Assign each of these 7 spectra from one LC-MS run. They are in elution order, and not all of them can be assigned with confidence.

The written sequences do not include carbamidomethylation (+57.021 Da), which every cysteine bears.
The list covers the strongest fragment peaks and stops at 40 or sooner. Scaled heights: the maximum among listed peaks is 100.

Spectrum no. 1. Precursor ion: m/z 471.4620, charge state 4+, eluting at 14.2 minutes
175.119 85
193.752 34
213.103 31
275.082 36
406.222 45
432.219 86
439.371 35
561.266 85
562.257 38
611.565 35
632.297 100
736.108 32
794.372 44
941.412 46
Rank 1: KM(ox)GHVNCVGDHAEAADR - 90%
Error: -1.1 ppm; From protein: N5-carboxyaminoimidazole ribonucleotide synthase (purK, Q1LR34); Observed mass: 1881.819 Da; Order not fixed by the main ion series: K1-V8, G9-H11, A14-D16
Fragment ions: 175.12: y1, 432.22: y4, 561.27: y5, 632.30: y6, 941.41: y9, 406.22: b4-CH4SO, 275.08: int(NC)

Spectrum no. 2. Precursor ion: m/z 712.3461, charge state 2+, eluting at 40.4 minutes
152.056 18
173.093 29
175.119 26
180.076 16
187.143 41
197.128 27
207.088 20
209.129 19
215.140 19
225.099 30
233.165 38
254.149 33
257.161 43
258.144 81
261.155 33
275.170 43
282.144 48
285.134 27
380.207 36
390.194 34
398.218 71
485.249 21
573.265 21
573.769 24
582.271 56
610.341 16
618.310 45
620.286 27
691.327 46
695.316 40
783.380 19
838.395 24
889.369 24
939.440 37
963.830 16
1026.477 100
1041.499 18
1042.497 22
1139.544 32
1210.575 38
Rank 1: LFHSTFATEDQK - 99%
Error: -0.2 ppm; From protein: enoyl-CoA hydratase (paaF, Q1LIJ2); Observed mass: 1422.678 Da; Order not fixed by the main ion series: L1-F2, T8-E9, Q11-K12
Fragment ions: 275.17: y2, 390.19: y3, 620.29: y5, 691.33: y6, 838.40: y7, 939.44: y8, 1026.48: y9, 582.27: y10++, 261.16: b2, 398.22: b3, 485.25: b4, 257.16: y2-H2O, 258.14: y2-NH3, 573.27: y10-H2O++, 380.21: b3-H2O, 233.17: a2, 173.09: int(AT), 207.09: int(HS-H2O), 225.10: int(HS), 285.13: int(FH), 573.77: y10-H2O++ isotope

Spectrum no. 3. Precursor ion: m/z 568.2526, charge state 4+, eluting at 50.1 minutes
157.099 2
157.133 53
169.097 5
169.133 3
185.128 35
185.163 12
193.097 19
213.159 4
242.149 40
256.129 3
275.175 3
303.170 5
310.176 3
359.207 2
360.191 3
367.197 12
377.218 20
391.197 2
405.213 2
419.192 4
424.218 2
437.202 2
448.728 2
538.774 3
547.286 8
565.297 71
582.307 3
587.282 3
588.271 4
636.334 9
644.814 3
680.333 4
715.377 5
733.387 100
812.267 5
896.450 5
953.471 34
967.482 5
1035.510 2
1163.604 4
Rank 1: HDDEAEDVALACSEHYRPR - 60%; else anything else - 40%
Observed mass: 2268.981 Da
Fragment ions: 588.27: y9++, 644.81: y10++, 680.33: y11++, 812.27: b7

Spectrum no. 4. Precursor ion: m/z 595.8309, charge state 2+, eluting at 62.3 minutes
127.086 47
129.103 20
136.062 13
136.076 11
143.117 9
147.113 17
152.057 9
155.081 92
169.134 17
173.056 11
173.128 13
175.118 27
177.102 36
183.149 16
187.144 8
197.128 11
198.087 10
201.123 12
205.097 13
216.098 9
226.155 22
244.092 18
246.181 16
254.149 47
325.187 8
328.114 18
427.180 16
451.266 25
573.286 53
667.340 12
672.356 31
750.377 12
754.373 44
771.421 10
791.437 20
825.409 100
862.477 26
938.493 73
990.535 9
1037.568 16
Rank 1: VTQAGAVFLER - 90%
Error: +1.4 ppm; From protein: Transcriptional regulator, LysR family (Rmet_5135, Q1LCY2); Observed mass: 1189.647 Da; Order not fixed by the main ion series: V1-T2, G5-E10
Fragment ions: 175.12: y1, 791.44: y7, 862.48: y8, 990.54: y9, 201.12: b2, 173.13: a2
Likely also present: GPVIASTDYIR, 2+, precursor 596.32. Ions: 155.08: b2, 254.15: b3, 451.27: y3, 667.34: y5, 754.37: y6, 825.41: y7, 938.49: y8

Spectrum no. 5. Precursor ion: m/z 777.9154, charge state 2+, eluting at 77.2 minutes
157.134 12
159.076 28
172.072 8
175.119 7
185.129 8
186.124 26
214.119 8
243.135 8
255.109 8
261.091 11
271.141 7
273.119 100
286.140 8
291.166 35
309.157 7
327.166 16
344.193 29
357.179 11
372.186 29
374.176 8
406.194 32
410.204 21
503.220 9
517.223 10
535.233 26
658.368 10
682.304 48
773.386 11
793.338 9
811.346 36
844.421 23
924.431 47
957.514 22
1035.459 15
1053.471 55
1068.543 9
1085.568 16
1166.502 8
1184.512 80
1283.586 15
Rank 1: ALDGLQLADQNQIR - 90%
Error: +0.1 ppm; From protein: Ferric alcaligin E (aleB, Q1LPC2); Observed mass: 1553.816 Da; Order not fixed by the main ion series: A1-L2, D3-G4, Q10-I13
Fragment ions: 175.12: y1, 658.37: y5, 773.39: y6, 844.42: y7, 957.51: y8, 1085.57: y9, 185.13: b2, 357.18: b4, 1068.54: y9-NH3, 157.13: a2
Likely also present: TGNVMELEFEDGSK, 2+, precursor 778.35. Ions: 159.08: b2, 273.12: b3, 291.17: y3, 372.19: b4, 406.19: y4, 535.23: y5, 682.30: y6, 811.35: y7, 924.43: y8, 1053.47: y9, 1184.51: y10, 1283.59: y11

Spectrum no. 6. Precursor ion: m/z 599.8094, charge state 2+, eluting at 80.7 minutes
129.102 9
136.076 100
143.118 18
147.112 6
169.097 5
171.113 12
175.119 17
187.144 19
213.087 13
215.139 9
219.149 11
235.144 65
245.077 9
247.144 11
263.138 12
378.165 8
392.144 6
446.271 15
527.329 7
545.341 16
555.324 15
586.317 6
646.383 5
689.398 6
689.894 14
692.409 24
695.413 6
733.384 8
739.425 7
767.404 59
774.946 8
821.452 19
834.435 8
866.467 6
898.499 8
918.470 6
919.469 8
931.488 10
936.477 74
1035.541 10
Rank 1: YVDEFVTLGR - 99%
Error: +1.0 ppm; From protein: AMP nucleosidase (amn, Q1LAT2); Observed mass: 1197.604 Da; Order not fixed by the main ion series: T7-G9
Fragment ions: 175.12: y1, 446.27: y4, 545.34: y5, 692.41: y6, 821.45: y7, 936.48: y8, 1035.54: y9, 263.14: b2, 378.17: b3, 527.33: y5-H2O, 918.47: y8-H2O, 235.14: a2, 143.12: int(LG-CO), 171.11: int(LG), 187.14: int(TL-CO), 215.14: int(TL), 219.15: int(FV-CO), 245.08: int(DE), 247.14: int(FV), 392.14: int(DEF), 136.08: imm Y

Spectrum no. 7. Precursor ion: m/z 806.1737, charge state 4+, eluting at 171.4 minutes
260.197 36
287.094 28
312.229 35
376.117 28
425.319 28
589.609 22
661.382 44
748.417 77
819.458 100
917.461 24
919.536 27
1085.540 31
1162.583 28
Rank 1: VVLLSPLGFSPTGQAFNLSMEDVASATASALK - 60%; else anything else - 40%
Observed mass: 3220.666 Da
Fragment ions: 260.20: y2, 661.38: y7, 748.42: y8, 819.46: y9, 1162.58: y12, 312.23: b3, 425.32: b4, 376.12: int(MED)

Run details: The sample material stems from Cupriavidus metallidurans CH34. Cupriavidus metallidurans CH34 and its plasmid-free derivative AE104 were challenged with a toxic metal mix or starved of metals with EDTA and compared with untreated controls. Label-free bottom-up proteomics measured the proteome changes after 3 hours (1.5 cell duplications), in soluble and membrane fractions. Sample details: medium: Tris-buffered mineral salt medium with sodium gluconate. Proteins were cut into peptides with trypsin. The measurements used Orbitrap Exploris 480 as the mass spectrometer and HCD for fragmentation.